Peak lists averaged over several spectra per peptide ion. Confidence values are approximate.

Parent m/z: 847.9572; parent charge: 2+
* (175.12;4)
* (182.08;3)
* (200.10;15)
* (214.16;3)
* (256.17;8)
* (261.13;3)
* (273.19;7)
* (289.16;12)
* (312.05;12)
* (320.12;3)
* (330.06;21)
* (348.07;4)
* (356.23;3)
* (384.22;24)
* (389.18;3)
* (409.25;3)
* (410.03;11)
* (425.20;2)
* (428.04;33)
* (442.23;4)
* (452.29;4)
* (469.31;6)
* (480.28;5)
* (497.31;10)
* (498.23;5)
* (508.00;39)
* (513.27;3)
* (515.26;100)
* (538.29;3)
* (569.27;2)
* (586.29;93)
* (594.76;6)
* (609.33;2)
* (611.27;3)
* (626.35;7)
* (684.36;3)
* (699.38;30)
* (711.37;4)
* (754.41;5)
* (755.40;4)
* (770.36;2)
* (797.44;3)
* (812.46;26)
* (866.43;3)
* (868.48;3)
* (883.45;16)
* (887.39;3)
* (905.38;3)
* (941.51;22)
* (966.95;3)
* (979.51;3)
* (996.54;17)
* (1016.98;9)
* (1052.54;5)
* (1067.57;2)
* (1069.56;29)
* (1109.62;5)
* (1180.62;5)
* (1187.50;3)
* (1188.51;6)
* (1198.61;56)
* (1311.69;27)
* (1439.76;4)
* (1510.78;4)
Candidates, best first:
1) ALAQIEQELIAPENR 0.99
Elemental formula: C73H123N21O25
Monoisotopic mass: 1693.8999 Da
Explained intensity: 72%
Protein match: D-tagatose-1,6-bisphosphate aldolase subunit GatZ (gatZ, P0C8J8)
Species: Escherichia coli
Order not fixed by the main ion series: A1-L2, P12-E13
Fragment assignments: 175.12: y1+, 289.16: y2+, 515.26: y4+, 586.29: y5+, 699.38: y6+, 812.46: y7+, 941.51: y8+, 1069.56: y9+, 1198.61: y10+, 1311.69: y11+, 1439.76: y12+, 1510.78: y13+, 256.17: b3+, 384.22: b4+, 497.31: b5+, 626.35: b6+, 754.41: b7+, 883.45: b8+, 996.54: b9+, 1109.62: b10+, 498.23: y4-NH3+, 569.27: y5-NH3+, 1052.54: y9-NH3+, 711.37: y12-H2O++, 480.28: b5-NH3+, 609.33: b6-NH3+, 866.43: b8-NH3+, 979.51: b9-NH3+, 356.23: a4+, 469.31: a5+, 200.10: internal AQ, 442.23: internal AQIE

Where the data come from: The sample was obtained from Escherichia coli. Which fragmentation method? HCD.